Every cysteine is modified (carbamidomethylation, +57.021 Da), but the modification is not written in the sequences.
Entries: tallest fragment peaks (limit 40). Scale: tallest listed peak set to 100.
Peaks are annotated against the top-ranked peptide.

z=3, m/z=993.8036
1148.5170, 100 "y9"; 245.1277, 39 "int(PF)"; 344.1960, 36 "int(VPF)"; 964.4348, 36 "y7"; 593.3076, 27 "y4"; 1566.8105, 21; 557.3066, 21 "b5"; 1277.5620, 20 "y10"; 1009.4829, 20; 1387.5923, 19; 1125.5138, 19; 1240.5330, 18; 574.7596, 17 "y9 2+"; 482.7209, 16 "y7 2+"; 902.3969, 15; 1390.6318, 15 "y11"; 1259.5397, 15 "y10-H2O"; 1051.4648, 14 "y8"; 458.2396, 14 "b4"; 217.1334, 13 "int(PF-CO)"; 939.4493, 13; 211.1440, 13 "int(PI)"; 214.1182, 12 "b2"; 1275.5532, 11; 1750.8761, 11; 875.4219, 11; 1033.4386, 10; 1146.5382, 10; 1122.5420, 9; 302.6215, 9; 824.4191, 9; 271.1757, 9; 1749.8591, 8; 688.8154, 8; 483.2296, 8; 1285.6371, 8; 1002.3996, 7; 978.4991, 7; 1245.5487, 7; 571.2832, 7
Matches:
- NVPFVPISGFNGDNMLEPSPNCPWYK: probable, 90%
Modified residues: only the fixed ones
Elemental formula: C136H195N33O39S2
Backbone bonds with an ion: 9 of 25
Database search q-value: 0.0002
Protein: Elongation factor 1-alpha (ASPBRDRAFT_180763, A0A1L9UG37)
Position in protein: 186-211
Organism: Aspergillus brasiliensis

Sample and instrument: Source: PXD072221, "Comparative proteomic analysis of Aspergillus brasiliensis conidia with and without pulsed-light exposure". The sample was sourced from Aspergillus brasiliensis CBS 101740. For digestion, trypsin was used. The peptides were measured on Q Exactive HF.